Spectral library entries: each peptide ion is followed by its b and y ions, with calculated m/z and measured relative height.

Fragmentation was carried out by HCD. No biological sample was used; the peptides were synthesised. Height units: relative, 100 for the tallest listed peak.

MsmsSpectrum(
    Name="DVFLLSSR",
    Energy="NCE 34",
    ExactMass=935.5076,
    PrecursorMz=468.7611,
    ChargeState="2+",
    peaks=[(175.119, 10.64, "y1"), (215.103, 39.43, "b2"), (231.637, 0.76, "y4 2+"), (262.151, 5.21, "y2"), (288.179, 0.34, "y5 2+"), (349.183, 35.55, "y3"), (361.713, 1.10, "y6 2+"), (362.171, 22.33, "b3"), (462.267, 100.00, "y4"), (475.255, 2.89, "b4"), (575.351, 61.33, "y5"), (722.420, 84.96, "y6")]
)

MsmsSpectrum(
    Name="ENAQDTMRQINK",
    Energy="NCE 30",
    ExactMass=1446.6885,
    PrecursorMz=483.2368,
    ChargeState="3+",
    peaks=[(147.113, 20.51, "y1"), (244.093, 9.44, "b2"), (261.156, 21.35, "y2"), (315.130, 4.84, "b3"), (329.703, 5.89, "y5 2+"), (374.240, 3.25, "y3"), (395.224, 13.77, "y6 2+"), (445.747, 43.14, "y7 2+"), (502.298, 2.82, "y4"), (503.261, 100.00, "y8 2+"), (567.290, 45.80, "y9 2+"), (602.809, 67.33, "y10 2+"), (658.399, 3.56, "y5"), (659.830, 12.74, "y11 2+"), (789.440, 3.67, "y6"), (890.488, 5.05, "y7"), (1005.515, 6.53, "y8")]
)

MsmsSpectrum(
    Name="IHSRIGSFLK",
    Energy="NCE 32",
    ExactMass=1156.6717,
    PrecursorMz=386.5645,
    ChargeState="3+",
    peaks=[(147.113, 100.00, "y1"), (247.645, 3.71, "b4 2+"), (251.150, 41.75, "b2"), (260.197, 23.69, "y2"), (304.187, 0.51, "b5 2+"), (332.698, 3.71, "b6 2+"), (332.705, 3.71, "y6 2+"), (338.182, 1.45, "b3"), (376.214, 16.99, "b7 2+"), (407.265, 4.16, "y3"), (410.756, 0.80, "y7 2+"), (449.748, 34.42, "b8 2+"), (454.272, 55.71, "y8 2+"), (494.283, 5.62, "b4"), (494.297, 5.62, "y4"), (506.290, 1.27, "b9 2+"), (522.801, 55.47, "y9 2+"), (551.319, 7.95, "y5"), (664.403, 5.18, "y6"), (751.421, 10.77, "b7"), (820.504, 2.54, "y7"), (898.489, 23.88, "b8"), (907.536, 9.55, "y8")]
)

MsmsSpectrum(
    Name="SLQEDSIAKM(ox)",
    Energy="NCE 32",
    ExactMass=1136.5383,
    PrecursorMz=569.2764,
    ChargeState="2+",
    peaks=[(166.053, 63.82, "y1"), (201.123, 66.65, "b2"), (294.148, 81.01, "y2"), (329.182, 21.59, "b3"), (365.185, 100.00, "y3"), (458.225, 8.40, "b4"), (469.218, 14.01, "y8 2+"), (478.269, 22.33, "y4"), (525.760, 2.24, "y9 2+"), (565.301, 42.38, "y5"), (573.251, 8.03, "b5"), (660.284, 5.08, "b6"), (680.328, 53.42, "y6"), (773.368, 3.67, "b7"), (809.371, 75.59, "y7"), (937.430, 50.44, "y8"), (972.500, 1.79, "b9")]
)